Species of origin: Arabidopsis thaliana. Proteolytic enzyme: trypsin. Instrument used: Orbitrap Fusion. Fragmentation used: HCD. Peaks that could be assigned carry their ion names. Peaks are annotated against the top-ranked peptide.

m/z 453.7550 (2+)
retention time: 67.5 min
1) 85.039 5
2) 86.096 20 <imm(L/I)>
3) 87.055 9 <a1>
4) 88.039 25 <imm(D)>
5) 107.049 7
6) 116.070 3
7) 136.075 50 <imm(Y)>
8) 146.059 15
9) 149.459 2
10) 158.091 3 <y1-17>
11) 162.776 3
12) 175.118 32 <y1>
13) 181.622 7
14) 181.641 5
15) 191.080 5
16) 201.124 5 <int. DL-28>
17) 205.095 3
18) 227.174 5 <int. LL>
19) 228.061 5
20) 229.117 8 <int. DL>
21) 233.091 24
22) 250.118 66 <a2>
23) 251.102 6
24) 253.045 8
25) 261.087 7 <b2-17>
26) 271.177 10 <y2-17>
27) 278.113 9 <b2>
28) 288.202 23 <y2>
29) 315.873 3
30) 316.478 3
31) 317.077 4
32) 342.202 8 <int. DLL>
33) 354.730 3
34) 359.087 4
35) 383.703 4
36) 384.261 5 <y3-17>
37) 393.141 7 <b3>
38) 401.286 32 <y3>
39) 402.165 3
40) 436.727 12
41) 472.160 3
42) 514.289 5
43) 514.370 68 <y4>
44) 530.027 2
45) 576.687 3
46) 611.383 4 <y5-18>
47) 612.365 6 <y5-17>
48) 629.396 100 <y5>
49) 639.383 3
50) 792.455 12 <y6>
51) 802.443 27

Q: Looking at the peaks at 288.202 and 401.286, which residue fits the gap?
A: A gap of 113.084 fits leucine or isoleucine (L/I), residue mass 113.084.

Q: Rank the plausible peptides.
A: {"NYDLLLR": "99%"}

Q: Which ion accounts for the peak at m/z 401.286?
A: Peak m/z 401.286 -> y3: the last 3 residues (LLR), charge 1+.

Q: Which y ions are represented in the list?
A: y1, y2, y3, y4, y5 and y6.

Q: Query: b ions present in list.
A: b2 and b3.